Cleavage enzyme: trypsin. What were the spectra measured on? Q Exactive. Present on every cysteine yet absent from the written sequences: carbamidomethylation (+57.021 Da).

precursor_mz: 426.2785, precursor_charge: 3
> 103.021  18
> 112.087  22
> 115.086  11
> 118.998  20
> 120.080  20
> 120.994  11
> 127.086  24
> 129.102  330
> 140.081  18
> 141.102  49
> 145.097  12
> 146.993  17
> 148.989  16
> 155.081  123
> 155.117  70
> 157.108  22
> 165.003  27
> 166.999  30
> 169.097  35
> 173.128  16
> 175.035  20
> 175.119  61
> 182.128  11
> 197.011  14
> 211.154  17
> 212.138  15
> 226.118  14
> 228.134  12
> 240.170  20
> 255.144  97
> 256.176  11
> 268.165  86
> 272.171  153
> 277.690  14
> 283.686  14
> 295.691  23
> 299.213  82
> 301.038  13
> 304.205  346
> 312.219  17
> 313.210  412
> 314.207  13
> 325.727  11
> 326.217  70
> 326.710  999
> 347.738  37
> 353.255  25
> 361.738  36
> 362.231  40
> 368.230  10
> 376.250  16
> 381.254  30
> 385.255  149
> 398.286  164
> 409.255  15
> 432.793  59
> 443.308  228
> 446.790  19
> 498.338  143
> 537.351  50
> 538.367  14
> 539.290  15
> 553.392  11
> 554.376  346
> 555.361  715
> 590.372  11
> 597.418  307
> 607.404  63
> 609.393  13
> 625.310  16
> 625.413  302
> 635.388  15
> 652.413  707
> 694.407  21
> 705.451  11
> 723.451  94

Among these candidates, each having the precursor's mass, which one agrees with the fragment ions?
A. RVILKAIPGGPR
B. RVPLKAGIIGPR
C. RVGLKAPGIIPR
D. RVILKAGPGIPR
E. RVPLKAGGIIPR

The answer is C, RVGLKAPGIIPR. For the b and y ions, the match counts are 3 for A, 5 for B, 16 for C, 5 for D and 8 for E.

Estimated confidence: very high
Matched peaks:
  175.119 y1
  272.171 y2
  385.255 y3
  498.338 y4
  555.361 y5
  652.413 y6
  326.710 y6^2+
  723.451 y7
  362.231 y7^2+
  256.176 b2
  554.376 b5
  277.690 b5^2+
  625.413 b6
  313.210 b6^2+
  361.738 b7^2+
  446.790 b9^2+
  157.108 y1-H2O
  255.144 y2-NH3
  368.230 y3-NH3
  635.388 y6-NH3
  120.080 b2-NH3^2+
  409.255 b4-NH3
  537.351 b5-NH3
  607.404 b6-H2O
  304.205 b6-H2O^2+
  597.418 a6
  127.086 internal PG-CO
  141.102 internal AP-CO
  155.081 internal PG
  169.097 internal AP
  226.118 internal APG
  268.165 internal PGI
  112.087 immonium R-NH3